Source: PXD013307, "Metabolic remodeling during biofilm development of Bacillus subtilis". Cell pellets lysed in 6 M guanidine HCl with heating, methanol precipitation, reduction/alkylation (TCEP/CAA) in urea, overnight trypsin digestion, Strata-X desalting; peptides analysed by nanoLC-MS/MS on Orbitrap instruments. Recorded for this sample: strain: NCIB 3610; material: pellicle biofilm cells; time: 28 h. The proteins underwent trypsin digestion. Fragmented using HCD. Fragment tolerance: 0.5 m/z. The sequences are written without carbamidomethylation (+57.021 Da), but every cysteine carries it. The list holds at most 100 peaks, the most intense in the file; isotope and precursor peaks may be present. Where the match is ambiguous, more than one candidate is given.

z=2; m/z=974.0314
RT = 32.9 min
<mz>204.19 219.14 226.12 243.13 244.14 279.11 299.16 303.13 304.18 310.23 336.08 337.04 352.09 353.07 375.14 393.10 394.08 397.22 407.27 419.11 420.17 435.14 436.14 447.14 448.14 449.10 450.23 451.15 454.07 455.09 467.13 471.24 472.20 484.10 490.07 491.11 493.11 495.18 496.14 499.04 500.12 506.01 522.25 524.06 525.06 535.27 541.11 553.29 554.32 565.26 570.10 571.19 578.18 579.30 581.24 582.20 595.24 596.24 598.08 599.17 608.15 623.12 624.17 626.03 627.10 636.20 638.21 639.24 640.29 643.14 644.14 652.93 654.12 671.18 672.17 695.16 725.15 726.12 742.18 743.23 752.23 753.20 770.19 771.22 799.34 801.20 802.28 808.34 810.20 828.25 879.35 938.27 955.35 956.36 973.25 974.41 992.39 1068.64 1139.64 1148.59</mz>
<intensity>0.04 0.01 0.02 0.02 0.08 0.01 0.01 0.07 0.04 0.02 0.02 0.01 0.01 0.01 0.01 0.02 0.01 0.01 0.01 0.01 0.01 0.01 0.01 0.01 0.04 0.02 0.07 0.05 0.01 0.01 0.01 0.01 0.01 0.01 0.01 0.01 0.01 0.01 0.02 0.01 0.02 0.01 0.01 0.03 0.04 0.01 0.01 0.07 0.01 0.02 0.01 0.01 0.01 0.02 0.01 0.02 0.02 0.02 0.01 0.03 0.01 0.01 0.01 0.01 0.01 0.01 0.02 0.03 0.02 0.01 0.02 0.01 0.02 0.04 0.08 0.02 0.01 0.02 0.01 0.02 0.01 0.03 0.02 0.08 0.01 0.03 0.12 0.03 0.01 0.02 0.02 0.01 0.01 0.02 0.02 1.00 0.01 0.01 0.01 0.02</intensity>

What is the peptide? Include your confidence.
ALNKGDTVGVIAPASPPDPK, near certain

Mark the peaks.
y2+: 244.14
y5+: 553.29
b6+: 599.17
y8+: 808.34
b6-NH3+: 582.20
y2-H2O+: 226.12
y9+: 879.35
y12+: 1148.59
b6-H2O+: 581.24
y10+: 992.39
b10+: 955.35
a6+: 571.19
y5+ M+1: 554.32
b3+: 299.16
b12+: 1139.64
b8+: 799.34
b5-NH3+: 467.13
b5+: 484.10
y5-H2O+: 535.27
b11+: 1068.64

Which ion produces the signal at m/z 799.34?
m/z 799.34 is assigned as b8+, that is, the first 8 residues (ALNKGDTV), charge 1+.

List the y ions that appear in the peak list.
y2, y5, y8, y9, y10 and y12.

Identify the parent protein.
Probable murein peptide carboxypeptidase (ykfA, O34851), residues 13 to 32.